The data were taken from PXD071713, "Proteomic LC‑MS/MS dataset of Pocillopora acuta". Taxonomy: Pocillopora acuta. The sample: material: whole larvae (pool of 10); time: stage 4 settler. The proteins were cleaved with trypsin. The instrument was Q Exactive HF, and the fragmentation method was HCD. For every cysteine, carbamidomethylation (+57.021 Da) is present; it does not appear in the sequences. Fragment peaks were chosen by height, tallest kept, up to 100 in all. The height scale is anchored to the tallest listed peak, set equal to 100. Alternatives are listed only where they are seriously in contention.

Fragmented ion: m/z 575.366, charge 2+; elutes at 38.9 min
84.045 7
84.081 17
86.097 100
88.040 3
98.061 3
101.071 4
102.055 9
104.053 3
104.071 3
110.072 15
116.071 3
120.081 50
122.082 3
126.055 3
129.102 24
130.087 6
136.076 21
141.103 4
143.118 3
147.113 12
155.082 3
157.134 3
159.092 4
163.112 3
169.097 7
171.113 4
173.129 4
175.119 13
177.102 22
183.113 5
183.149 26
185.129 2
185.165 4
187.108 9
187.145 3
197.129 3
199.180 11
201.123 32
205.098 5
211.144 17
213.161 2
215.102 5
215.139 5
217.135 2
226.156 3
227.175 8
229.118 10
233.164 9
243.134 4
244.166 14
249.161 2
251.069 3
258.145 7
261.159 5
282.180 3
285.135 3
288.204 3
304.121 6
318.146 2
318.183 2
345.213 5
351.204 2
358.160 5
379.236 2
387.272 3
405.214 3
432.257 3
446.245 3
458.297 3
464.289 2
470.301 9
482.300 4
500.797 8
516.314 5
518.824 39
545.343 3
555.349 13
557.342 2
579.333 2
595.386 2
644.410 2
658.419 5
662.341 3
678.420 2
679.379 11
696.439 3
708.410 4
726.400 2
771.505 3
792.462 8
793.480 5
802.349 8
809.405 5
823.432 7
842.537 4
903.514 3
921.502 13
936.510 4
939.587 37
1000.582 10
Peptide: LPPAISLITPK, 0.99
Mods: none; Chemical formula: C55H96N12O14; Theoretical neutral mass: 1148.7169 Da; Intensity explained: 41%; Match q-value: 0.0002; Residues whose order the peaks leave open: S6-L7
Peaks accounted for:
| m/z | ion |
|---|---|
| 147.113 | y1+ |
| 244.166 | y2+ |
| 345.213 | y3+ |
| 458.297 | y4+ |
| 658.419 | y6+ |
| 771.505 | y7+ |
| 842.537 | y8+ |
| 939.587 | y9+ |
| 470.301 | y9++ |
| 518.824 | y10++ |
| 211.144 | b2+ |
| 379.236 | b4+ |
| 129.102 | y1-H2O+ |
| 130.087 | y1-NH3+ |
| 226.156 | y2-H2O+ |
| 183.149 | a2+ |
| 282.180 | internal PAI |
| 482.300 | internal PAISL |
| 595.386 | internal PAISLI |
| 84.081 | immonium K-NH3 |
| 86.097 | immonium L/I |